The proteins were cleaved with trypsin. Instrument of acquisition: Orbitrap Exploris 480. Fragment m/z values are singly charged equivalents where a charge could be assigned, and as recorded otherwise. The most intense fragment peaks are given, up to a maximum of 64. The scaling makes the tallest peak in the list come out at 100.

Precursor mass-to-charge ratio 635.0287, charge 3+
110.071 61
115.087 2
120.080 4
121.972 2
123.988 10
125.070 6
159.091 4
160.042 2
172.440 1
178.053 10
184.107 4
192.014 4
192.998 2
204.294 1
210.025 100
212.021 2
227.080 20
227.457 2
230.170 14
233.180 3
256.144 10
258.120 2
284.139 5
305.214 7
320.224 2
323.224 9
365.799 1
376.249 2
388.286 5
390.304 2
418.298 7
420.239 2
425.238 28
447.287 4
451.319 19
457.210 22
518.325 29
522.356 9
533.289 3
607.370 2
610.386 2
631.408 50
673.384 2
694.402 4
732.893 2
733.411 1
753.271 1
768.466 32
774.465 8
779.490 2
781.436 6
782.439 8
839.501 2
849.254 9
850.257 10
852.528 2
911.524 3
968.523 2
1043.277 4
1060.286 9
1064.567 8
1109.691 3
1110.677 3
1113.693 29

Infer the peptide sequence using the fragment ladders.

Taking the precursor at m/z 635.0287 with its charge of 3+, we get a neutral mass of 1902.064 Da.

Stepping through the y ions from the C-terminus, beginning from water plus a proton (19.018):
y1 451.319: +432.301 = K(+304.21)
y2 522.356: +71.037 = A
y4 694.402: +172.046 = a gap (could be D + G, in either order)
y5 781.436: +87.034 = S
y7 1064.567: +283.131 = a gap (could be P + W, in either order)
Step from the last y ion to MH+: 838.50 = residues left unassigned

b ladder from the N-terminus, baseline proton = 1.007:
b1 376.249: +375.242 = A with the terminal +304.21
b2 447.287: +71.038 = A
b3 518.325: +71.038 = A
b4 631.408: +113.083 = L/I
b5 768.466: +137.058 = H
b6 839.501: +71.035 = A

Putting the steps together: [+304.2071]-AAALHA<gap 283.131>S<gap 172.046>AK[+304.2071]. This is not a full sequence. L stands for leucine or isoleucine, which have the same mass.

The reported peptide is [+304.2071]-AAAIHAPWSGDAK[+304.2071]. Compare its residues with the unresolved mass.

PW accounts for the 283.131 gap (calc. 283.132).
GD accounts for the 172.046 gap (calc. 172.048).
The whole peptide comes to 1902.061 Da, against 1902.064 measured.

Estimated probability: 0.99
Labelled peaks:
110.071 Imm-H
159.091 Imm-W
305.214 cleaved tag
376.249 b1
447.287 b2
451.319 y1
518.325 b3
522.356 y2
631.408 b4
694.402 y4
768.466 b5
781.436 y5
839.501 b6
1064.567 y7